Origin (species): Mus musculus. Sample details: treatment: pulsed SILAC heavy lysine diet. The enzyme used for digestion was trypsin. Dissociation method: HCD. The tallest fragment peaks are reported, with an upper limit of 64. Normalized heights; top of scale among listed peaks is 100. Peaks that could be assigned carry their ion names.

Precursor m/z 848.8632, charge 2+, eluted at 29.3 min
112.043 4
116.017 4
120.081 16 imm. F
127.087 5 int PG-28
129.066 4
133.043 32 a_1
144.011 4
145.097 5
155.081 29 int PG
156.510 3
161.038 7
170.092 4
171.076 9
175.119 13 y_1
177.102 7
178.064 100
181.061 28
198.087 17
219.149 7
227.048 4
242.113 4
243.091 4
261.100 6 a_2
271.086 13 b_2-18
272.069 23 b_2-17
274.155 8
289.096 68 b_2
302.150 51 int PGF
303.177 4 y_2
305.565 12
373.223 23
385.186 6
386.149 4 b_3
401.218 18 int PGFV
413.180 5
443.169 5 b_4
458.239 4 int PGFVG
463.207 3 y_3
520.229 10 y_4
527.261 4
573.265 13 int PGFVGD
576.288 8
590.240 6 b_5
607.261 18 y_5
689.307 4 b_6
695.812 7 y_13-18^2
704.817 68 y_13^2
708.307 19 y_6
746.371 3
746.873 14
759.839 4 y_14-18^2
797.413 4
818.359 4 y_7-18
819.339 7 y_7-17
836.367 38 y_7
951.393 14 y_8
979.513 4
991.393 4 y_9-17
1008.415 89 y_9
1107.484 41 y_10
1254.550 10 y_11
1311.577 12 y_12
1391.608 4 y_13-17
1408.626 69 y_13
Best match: C[Carbamidomethyl]QPGFVGDQTSGC[Carbamidomethyl]QR (99%)
Modifications: carbamidomethylation on C1 and carbamidomethylation on C13 | Precursor error: +1.5 ppm | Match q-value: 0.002 | Cleavage: one end was not made by the enzyme | Order taken from the database: C1-Q2